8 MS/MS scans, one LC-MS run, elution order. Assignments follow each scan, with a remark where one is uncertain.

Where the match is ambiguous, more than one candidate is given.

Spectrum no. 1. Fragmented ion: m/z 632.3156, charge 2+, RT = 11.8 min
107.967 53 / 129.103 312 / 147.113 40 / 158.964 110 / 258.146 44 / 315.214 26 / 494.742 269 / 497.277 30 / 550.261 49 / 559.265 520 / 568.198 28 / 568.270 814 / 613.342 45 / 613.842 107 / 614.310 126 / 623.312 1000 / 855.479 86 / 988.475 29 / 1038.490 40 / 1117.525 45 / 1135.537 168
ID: KPAAEKPVEEK and a calcium ion in place of two protons (+37.947 Da), position not fixed by the fragments (prob. 90%)
Protein match: Histone H2B.6 (H2B, O23629)
What each peak is: 623.312 precursor-H2O++; 568.270 y10++; 559.265 b10++; 129.103 y1-H2O; 494.742 b9++; 1135.537 y10; 550.261 b10-H2O++; 1117.525 b10; 258.146 y2-H2O; 147.113 y1; 1038.490 y9; 497.277 b5; 988.475 b9

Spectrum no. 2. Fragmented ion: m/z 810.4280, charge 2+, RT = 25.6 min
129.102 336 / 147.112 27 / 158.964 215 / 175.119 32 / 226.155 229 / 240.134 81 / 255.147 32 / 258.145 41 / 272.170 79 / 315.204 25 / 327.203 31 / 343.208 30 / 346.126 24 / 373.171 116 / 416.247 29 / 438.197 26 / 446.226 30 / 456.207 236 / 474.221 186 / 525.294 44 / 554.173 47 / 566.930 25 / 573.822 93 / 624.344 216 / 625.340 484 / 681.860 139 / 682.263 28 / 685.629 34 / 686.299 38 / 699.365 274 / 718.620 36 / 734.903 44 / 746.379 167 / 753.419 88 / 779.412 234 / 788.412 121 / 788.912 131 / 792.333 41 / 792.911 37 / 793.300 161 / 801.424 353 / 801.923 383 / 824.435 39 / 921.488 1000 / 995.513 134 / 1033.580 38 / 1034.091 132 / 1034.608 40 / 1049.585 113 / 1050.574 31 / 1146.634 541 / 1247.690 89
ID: KEDTPKPAQPGQAPR (prob. 99%)
Theoretical neutral mass: 1618.8427 Da
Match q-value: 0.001
What each peak is: 921.488 y9; 1146.634 y11; 625.340 y6; 801.923 precursor-H2O++ isotope; 801.424 precursor-H2O++; 699.365 b6; 456.207 b4-H2O; 226.155 PK internal; 624.344 y12++; 474.221 b4; 746.379 y14++; 681.860 y13++; 995.513 b9; 373.171 b3; 1049.585 y10; 573.822 y11++; 1247.690 y12; 240.134 b2-H2O; 272.170 y2; 525.294 y10++; 258.145 b2; 824.435 y8; 175.119 y1; 255.147 y2-NH3; 327.203 TPK internal; 446.226 a4; 343.208 y3; 346.126 EDT internal

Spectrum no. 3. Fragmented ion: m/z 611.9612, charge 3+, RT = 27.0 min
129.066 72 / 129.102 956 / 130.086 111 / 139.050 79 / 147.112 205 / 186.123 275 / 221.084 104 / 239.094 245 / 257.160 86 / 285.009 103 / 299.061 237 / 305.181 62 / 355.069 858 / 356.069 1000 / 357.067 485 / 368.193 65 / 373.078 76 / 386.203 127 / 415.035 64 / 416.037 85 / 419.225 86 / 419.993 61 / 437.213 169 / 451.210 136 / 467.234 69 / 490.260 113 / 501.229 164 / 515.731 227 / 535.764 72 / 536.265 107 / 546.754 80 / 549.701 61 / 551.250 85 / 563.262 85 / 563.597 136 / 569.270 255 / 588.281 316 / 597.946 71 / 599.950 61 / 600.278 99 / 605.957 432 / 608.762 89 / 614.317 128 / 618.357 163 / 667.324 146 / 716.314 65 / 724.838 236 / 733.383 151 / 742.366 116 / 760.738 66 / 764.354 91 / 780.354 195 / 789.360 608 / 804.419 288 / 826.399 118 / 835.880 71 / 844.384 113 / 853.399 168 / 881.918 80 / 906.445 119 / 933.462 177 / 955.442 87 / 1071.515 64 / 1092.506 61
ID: no confident match

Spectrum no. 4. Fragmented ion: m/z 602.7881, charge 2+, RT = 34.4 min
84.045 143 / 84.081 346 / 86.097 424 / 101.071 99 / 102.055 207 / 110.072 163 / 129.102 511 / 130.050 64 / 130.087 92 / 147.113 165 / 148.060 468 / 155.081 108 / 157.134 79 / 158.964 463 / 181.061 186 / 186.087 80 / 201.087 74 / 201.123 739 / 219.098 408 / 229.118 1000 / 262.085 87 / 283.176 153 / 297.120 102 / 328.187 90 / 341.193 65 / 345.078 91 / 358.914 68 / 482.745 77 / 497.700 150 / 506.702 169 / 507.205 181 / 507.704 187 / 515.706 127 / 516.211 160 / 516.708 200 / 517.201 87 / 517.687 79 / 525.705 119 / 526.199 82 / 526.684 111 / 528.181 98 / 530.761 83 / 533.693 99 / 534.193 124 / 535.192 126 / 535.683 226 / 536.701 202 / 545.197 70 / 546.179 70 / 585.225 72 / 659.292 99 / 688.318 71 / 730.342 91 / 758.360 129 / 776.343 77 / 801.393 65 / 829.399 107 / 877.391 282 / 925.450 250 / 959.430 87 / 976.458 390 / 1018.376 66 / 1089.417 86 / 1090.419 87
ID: VEVTKDEGQAE (prob. 99%)
Theoretical neutral mass: 1203.5619 Da
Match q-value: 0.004
What each peak is: 229.118 b2; 201.123 a2; 148.060 y1; 219.098 y2; 976.458 y9; 84.081 imm K-NH3; 877.391 y8; 102.055 imm E; 84.045 imm E-H2O; 101.071 imm Q; 328.187 b3; 959.430 y9-NH3; 776.343 y7; 201.087 y2-H2O; 801.393 b7; 130.050 y1-H2O

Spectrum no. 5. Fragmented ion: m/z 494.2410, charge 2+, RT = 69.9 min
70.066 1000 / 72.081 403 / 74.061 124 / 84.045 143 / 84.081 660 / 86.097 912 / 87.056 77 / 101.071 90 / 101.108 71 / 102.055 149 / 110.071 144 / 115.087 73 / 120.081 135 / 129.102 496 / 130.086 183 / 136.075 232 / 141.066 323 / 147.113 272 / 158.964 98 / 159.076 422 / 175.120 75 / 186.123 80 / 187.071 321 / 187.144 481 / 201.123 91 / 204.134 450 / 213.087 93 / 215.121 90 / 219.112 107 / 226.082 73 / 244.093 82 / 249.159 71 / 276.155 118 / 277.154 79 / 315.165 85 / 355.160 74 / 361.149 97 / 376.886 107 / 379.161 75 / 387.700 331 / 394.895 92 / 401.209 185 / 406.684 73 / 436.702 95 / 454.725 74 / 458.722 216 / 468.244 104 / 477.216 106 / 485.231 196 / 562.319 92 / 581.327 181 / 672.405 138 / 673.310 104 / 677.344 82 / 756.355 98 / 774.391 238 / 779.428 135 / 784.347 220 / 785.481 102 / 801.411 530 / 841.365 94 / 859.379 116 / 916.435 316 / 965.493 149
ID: ADGYILEGK with a sodium ion in place of a proton (+21.982 Da) (unlocalised) (prob. 90%)
What each peak is: 86.097 imm L/I; 84.081 imm K-NH3; 801.411 y7; 129.102 y1-H2O; 204.134 y2; 159.076 a2; 187.071 b2; 916.435 y8; 147.113 y1; 136.075 imm Y; 784.347 b7; 458.722 y8++; 485.231 precursor-H2O++; 401.209 y7++; 130.086 y1-NH3; 581.327 y5; 468.244 y4; 756.355 a7; 841.365 b8; 244.093 b3; 186.123 y2-H2O; 355.160 y3; 226.082 b3-H2O; 101.108 imm K

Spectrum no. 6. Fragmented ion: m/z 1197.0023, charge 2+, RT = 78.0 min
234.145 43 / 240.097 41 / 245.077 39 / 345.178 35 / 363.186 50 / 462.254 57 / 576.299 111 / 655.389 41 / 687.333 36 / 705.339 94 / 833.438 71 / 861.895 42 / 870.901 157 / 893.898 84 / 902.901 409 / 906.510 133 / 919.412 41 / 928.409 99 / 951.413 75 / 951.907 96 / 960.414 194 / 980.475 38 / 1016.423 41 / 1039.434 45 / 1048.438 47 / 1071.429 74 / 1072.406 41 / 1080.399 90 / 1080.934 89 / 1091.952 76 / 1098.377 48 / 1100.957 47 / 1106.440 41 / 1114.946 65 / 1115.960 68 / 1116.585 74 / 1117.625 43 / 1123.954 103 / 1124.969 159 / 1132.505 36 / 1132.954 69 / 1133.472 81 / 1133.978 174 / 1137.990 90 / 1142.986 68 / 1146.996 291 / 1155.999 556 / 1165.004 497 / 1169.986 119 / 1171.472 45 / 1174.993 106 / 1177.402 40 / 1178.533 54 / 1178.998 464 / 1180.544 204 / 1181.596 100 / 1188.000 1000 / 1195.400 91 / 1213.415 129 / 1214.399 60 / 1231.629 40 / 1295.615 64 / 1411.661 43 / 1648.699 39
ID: EQTDDGVSVEDTVM[Oxidation]KENVESK and a calcium ion in place of two protons (+37.947 Da), position not fixed by the fragments (prob. 90%)
What each peak is: 1188.000 precursor-H2O++; 1165.004 precursor-CH4SO++; 902.901 y16++; 960.414 y17++; 870.901 y16-CH4SO++; 1213.415 b11; 576.299 y5; 1123.954 b20++; 928.409 y17-CH4SO++; 951.907 y17-NH3++; 705.339 y6; 1195.400 b11-H2O; 893.898 y16-H2O++; 951.413 y17-H2O++; 1071.429 b19-H2O++; 1116.585 y10-CH4SO; 833.438 y7; 1114.946 b20-H2O++; 1295.615 y11; 462.254 y4; 363.186 y3; 1098.377 b10; 234.145 y2; 240.097 b2-H2O; 1648.699 y14; 980.475 y8; 687.333 y6-H2O; 345.178 y3-H2O

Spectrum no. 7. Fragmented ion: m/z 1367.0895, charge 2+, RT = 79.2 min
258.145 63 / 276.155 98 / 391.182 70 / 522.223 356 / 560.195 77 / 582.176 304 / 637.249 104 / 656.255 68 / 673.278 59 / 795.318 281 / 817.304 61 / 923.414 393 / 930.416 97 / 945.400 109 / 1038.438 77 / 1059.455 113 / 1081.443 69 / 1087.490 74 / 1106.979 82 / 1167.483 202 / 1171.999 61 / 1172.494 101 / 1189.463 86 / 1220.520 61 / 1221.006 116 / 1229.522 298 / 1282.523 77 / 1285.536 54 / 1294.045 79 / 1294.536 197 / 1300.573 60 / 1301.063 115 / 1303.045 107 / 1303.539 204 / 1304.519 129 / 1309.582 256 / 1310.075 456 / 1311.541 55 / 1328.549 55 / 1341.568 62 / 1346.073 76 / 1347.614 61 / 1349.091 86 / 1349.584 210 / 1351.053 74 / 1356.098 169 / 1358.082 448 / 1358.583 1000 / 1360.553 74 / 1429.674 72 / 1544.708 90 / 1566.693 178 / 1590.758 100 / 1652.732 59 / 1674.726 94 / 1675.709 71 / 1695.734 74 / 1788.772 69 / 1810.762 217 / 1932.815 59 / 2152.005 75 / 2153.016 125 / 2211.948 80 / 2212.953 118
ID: no reliable match

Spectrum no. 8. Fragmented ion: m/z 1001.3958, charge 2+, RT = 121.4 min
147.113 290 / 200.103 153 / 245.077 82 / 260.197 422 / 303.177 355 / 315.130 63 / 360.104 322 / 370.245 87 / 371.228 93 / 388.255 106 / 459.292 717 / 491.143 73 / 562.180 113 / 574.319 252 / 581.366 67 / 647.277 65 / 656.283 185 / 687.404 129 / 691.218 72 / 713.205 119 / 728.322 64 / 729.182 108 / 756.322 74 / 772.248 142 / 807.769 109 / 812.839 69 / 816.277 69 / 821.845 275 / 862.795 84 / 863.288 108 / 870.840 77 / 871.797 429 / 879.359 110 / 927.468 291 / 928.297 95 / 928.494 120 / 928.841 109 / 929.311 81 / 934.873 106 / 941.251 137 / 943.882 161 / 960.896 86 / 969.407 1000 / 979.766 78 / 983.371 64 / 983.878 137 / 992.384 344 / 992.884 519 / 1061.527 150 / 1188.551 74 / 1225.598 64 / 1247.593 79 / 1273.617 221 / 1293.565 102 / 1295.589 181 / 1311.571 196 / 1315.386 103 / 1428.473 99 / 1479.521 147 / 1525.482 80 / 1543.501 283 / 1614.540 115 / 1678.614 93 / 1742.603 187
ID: DEDMAEPDNMEIDAQIK with a potassium ion in place of a proton (+37.956 Da) (unlocalised) (prob. 90%)
What each peak is: 459.292 y4; 992.884 precursor-NH3++; 260.197 y2; 992.384 precursor-H2O++; 360.104 b3; 147.113 y1; 1543.501 b13; 821.845 y14++; 574.319 y5; 1273.617 y11; 1742.603 b15; 943.882 y16++; 200.103 AQ internal; 1061.527 y9; 941.251 b8; 687.404 y6; 1614.540 b14; 562.180 b5; 879.359 y15++; 729.182 b6; 934.873 y16-H2O++; 388.255 y3; 1315.386 b11; 1428.473 b12; 371.228 y3-NH3; 370.245 y3-H2O; 245.077 b2; 1525.482 b13-H2O; 870.840 y15-NH3++; 756.322 y13++; 491.143 b4; 812.839 y14-H2O++; 315.130 DAQ internal

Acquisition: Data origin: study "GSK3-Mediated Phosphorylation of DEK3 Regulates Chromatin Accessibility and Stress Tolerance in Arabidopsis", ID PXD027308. Sample: Arabidopsis thaliana. Sample details: material: seedling nuclei; time: 10 days old; genotype: DEK3 T313D-GFP (phospho-mimic); treatment: GFP immunoprecipitation; extract: anti-GFP pull-down of cross-linked nuclear extract. Protein cleavage by trypsin. Run on Q Exactive, fragmented with HCD.